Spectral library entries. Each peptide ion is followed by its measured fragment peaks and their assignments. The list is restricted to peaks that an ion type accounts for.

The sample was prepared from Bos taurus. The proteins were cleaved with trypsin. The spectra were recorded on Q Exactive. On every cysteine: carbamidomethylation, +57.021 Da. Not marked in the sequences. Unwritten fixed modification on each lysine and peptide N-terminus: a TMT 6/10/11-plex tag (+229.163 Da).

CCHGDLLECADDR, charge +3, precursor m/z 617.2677
<peaks>
(102.0556 0.10) [E immonium]
(110.0719 0.77) [H immonium]
(112.0875 0.04) [R-NH3 immonium]
(133.0434 0.05) [C(cam) immonium]
(158.0928 0.06) [y1-NH3]
(175.1193 0.33) [y1]
(195.0890 0.03) [int HG]
(230.1707 0.29) [tag ion]
(273.1194 0.04) [y2-NH3]
(290.1462 0.36) [y2]
(310.1152 0.03) [int HGD]
(344.1498 0.16) [b3(2+)]
(347.1024 0.03) [int CAD]
(372.6606 0.13) [b4(2+)]
(390.2013 0.09) [b1]
(405.1735 0.03) [y3]
(430.1740 1.00) [b5(2+)]
(476.2103 0.05) [y4]
(486.7159 0.15) [b6(2+)]
(522.2375 0.08) [a2]
(550.2325 0.14) [b2]
(636.2410 0.13) [y5]
(687.2907 0.03) [b3]
(747.2736 0.05) [y6-H2O]
(765.2834 0.17) [y6]
(859.3389 0.08) [b5]
(878.3680 0.11) [y7]
(991.4553 0.05) [y8]
(1163.4982 0.04) [y10]
</peaks>
Conf.: 0.99

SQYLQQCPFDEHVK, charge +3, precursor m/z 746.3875
<peaks>
(101.0717 0.34) [Q immonium]
(110.0719 0.81) [H immonium]
(120.0813 0.25) [F immonium]
(133.0434 0.33) [C(cam) immonium]
(136.0760 0.27) [Y immonium]
(230.1707 0.78) [tag ion]
(239.1144 0.07) [int EH-CO]
(242.1500 0.06) [int LQ]
(249.0986 0.09) [int EH-H2O]
(257.1248 0.10) [int QQ]
(267.1093 0.10) [int EH]
(306.7058 0.19) [y3(2+)]
(317.2027 0.10) [b1]
(360.1562 0.19) [int PFD]
(362.2220 0.07) [y4-H2O(2+)]
(371.2271 0.05) [y4(2+)]
(376.2763 1.00) [y1]
(382.1373 0.06) [int DEH]
(428.7412 0.06) [y5(2+)]
(445.2613 0.36) [b2]
(475.3450 0.59) [y2]
(489.1984 0.07) [int PFDE]
(520.1882 0.05) [int CPFD]
(550.8014 0.21) [y7(2+)]
(580.3301 0.14) [a3]
(608.3253 0.66) [b3]
(612.4042 0.28) [y3]
(626.2565 0.07) [int PFDEH]
(693.4164 0.09) [a4]
(721.4092 0.51) [b4]
(723.4325 0.08) [y4-H2O]
(740.7137 0.06) [precursor-NH3(3+)]
(741.4542 0.15) [y4]
(821.4702 0.06) [a5]
(849.4683 0.41) [b5]
(856.4749 0.16) [y5]
(977.5269 0.22) [b6]
(1003.5439 0.07) [y6]
(1100.5963 0.26) [y7]
(1109.5643 0.07) [a7]
(1137.5591 0.14) [b7]
</peaks>
Conf.: 0.99